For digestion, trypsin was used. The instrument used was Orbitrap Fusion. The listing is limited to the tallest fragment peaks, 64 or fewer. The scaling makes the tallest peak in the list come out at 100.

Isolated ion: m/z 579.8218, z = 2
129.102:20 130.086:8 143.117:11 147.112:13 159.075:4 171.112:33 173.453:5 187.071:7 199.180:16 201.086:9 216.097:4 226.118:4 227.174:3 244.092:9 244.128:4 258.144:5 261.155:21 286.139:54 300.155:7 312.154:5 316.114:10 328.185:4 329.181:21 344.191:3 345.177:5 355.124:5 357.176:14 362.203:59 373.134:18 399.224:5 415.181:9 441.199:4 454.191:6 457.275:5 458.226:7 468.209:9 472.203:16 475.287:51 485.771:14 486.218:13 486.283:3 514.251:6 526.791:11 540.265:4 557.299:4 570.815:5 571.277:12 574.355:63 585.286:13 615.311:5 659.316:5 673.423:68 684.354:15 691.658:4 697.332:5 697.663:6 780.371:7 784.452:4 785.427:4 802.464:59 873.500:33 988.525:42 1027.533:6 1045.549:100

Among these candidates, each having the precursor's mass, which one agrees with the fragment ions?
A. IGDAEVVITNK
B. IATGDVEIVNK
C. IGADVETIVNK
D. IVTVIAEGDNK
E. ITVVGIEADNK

Answer: A, IGDAEVVITNK. Matches among the b and y ions: 16 for A, 5 for B, 9 for C, 3 for D and 4 for E.

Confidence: 99%
Fragment matches: 129.102 is y1-18; 130.086 is y1-17; 143.117 is a2; 147.112 is y1; 159.075 is internal DA-28; 171.112 is b2; 187.071 is internal DA; 201.086 is internal AE; 216.097 is internal TN; 244.092 is internal GDA; 244.128 is y2-17; 258.144 is a3; 261.155 is y2; 286.139 is b3; 300.155 is internal AEV; 316.114 is internal DAE; 328.185 is internal EVV; 329.181 is a4; 344.191 is y3-18; 345.177 is y3-17; 357.176 is b4; 362.203 is y3; 373.134 is internal GDAE; 399.224 is internal AEVV; 415.181 is internal DAEV; 457.275 is y4-18; 458.226 is a5; 468.209 is b5-18; 475.287 is y4; 486.218 is b5; 570.815 is p-18^2; 574.355 is y5; 585.286 is b6; 673.423 is y6; 684.354 is b7; 784.452 is y7-18; 802.464 is y7; 873.500 is y8; 988.525 is y9; 1027.533 is y10-18; 1045.549 is y10